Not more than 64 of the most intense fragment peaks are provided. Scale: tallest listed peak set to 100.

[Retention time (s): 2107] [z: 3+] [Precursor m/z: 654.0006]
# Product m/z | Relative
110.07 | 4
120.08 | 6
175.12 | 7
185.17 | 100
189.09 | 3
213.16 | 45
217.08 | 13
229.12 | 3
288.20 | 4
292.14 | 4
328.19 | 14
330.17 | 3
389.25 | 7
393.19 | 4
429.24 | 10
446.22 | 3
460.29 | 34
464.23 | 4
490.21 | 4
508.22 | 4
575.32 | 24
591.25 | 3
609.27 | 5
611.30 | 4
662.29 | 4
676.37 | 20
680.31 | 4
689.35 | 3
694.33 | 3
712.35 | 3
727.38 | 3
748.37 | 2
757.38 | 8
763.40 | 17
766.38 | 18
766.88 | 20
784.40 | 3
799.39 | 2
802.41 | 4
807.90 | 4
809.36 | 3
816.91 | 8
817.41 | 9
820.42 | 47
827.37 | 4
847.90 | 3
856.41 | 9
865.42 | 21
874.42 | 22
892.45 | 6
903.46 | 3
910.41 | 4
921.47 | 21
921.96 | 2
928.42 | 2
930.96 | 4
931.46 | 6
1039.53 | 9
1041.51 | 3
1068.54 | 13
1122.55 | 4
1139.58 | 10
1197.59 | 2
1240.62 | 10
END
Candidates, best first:
1. VLDTPGHTAFTGSTDATIR | firm, 99%
Mods: none | Formula: C84H134N24O30 | Calculated mass: 1958.9698 Da | Precursor mass error: +5.2 ppm | Matched intensity: 89% | From protein: WD repeat-containing protein 86 (WDR86, Q86TI4) | Organism: Homo sapiens | Neutral mass: 1958.980 Da | Order not fixed by the main ion series: P5-G6
Fragment annotation:
immonium H: 110.07
immonium F: 120.08
y1: 175.12
a2: 185.17
int. ST: 189.09
b2: 213.16
int. DT: 217.08
int. LD: 229.12
y2: 288.20
int. PGH: 292.14
b3: 328.19
int. LDT: 330.17
y3: 389.25
int. TPGH: 393.19
b4: 429.24
y4: 460.29
int. PGHTA: 464.23
y5: 575.32
int. PGHTAF: 611.30
y6: 676.37
y13++: 689.35
y15-H2O++: 757.38
y7: 763.40
y15++: 766.38
y15++ isotope: 766.88
y8-H2O: 802.41
y16-H2O++: 807.90
y16++: 816.91
y16++ isotope: 817.41
y8: 820.42
y17-H2O++: 865.42
y17++: 874.42
b9: 892.45
y9-H2O: 903.46
y9: 921.47
y18-H2O++: 921.96
y18++: 930.96
y18++ isotope: 931.46
b10: 1039.53
y10: 1068.54
y11: 1139.58
b12: 1197.59
y12: 1240.62

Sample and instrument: Biological source: Homo sapiens. Ions fragmented via HCD.